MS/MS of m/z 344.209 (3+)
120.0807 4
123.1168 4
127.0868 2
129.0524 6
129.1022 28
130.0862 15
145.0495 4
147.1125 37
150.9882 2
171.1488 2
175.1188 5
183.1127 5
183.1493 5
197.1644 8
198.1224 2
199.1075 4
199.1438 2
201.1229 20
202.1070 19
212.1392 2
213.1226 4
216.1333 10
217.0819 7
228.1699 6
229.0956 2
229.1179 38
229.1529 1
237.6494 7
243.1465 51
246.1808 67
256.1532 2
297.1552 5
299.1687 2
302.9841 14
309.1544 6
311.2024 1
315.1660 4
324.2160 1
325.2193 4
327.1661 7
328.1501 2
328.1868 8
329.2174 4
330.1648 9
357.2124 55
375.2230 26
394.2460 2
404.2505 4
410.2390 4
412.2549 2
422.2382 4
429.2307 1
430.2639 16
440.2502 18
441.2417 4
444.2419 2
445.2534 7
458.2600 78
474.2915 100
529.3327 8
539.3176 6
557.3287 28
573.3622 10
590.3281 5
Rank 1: KSELVVEVK (firm, 99%)
Elemental formula: C46H83N11O15
Monoisotopic mass: 1029.6070 Da
Explained intensity: 76%
Organism: Homo sapiens
Neutral mass: 1029.605 Da
Stretches of unproven order: K1-S2, E3-L4
Annotated peaks: 129.1022 y(1)-H2O, 130.0862 y(1)-NH3, 147.1125 y(1), 171.1488 int VV-CO, 198.1224 b(2)-H2O, 199.1075 b(2)-NH3, 199.1438 int VV, 201.1229 int VE-CO, 216.1333 b(2), 217.0819 int SE, 228.1699 y(2)-H2O, 229.1179 int VE, 229.1529 y(2)-NH3, 237.6494 y(4)++, 246.1808 y(2), 327.1661 b(3)-H2O, 328.1501 b(3)-NH3, 328.1868 int VVE, 330.1648 int SEL, 357.2124 y(3)-H2O, 375.2230 y(3), 429.2307 int SELV, 430.2639 a(4), 440.2502 b(4)-H2O, 458.2600 b(4), 474.2915 y(4), 529.3327 a(5), 539.3176 b(5)-H2O, 557.3287 b(5), 573.3622 y(5)

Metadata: Source species: Homo sapiens. Protease used: trypsin. Peptides were fragmented with HCD.